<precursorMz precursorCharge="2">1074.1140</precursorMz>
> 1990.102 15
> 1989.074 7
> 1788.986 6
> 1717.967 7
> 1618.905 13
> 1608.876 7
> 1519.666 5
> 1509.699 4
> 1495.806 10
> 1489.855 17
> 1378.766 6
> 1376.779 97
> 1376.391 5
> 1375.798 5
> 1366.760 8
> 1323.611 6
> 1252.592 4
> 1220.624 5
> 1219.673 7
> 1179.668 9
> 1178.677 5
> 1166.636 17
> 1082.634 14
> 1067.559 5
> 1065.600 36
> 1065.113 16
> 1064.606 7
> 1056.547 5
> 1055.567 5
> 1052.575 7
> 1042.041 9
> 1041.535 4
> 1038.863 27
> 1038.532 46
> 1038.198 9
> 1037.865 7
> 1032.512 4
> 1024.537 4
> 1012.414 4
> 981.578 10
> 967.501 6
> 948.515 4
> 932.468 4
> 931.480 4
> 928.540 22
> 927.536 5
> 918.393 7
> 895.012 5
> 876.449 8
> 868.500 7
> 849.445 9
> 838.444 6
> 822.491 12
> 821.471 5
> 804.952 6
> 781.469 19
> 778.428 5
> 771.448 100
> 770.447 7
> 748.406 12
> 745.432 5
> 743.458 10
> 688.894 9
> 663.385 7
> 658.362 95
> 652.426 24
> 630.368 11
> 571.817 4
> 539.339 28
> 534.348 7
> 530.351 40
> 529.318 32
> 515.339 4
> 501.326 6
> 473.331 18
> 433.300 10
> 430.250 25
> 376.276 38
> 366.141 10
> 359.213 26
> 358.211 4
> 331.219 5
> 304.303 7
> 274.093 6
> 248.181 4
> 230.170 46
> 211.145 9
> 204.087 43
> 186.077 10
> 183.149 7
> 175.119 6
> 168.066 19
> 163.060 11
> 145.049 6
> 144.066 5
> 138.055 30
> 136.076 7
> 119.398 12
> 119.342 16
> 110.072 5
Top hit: (tmt)-EAVELPLTHFELYK(tmt)
Reliability: 0.99
Lower-ranked matches: none
Theoretical neutral mass: 2146.2080 Da | Error: +2.5 ppm | Bonds covered: 13 of 13 | Taxon: Rattus norvegicus | Neutral mass: 2146.213 Da | Order taken from the database: none
Matched peaks:
- 771.448: b5
- 1376.779: y9
- 658.362: b4
- 230.170: whole tag
- 376.276: y1
- 1065.600: y6
- 529.318: b3
- 539.339: y2
- 359.213: b1
- 430.250: b2
- 652.426: y3
- 928.540: y5
- 781.469: y4
- 1166.636: y7
- 1489.855: y10
- 1065.113: precursor-H2O(2+)
- 1082.634: b8
- 1618.905: y11
- 748.406: b11(2+)
- 630.368: a4
- 1495.806: b11
- 981.578: b7
- 688.894: y9(2+)
- 211.145: LP internal
- 1366.760: b10
- 1219.673: b9
- 183.149: LP-CO internal
- 1717.967: y12
- 1064.606: b8-H2O
- 868.500: b6
- 136.076: immonium Y
- 1608.876: b12
- 501.326: a3
- 1788.986: y13
- 804.952: b12(2+)
- 110.072: immonium H
- 895.012: y13(2+)
- 745.432: y10(2+)
- 331.219: a1

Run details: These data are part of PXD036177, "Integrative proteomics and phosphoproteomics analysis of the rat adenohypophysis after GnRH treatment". Sample source (organism): Rattus norvegicus. Sample details: material: adenohypophysis; multiplexed conditions: negative control and GnRH (gonadorelin) treated. Cleavage enzyme: trypsin. Measured on Q Exactive HF (HCD).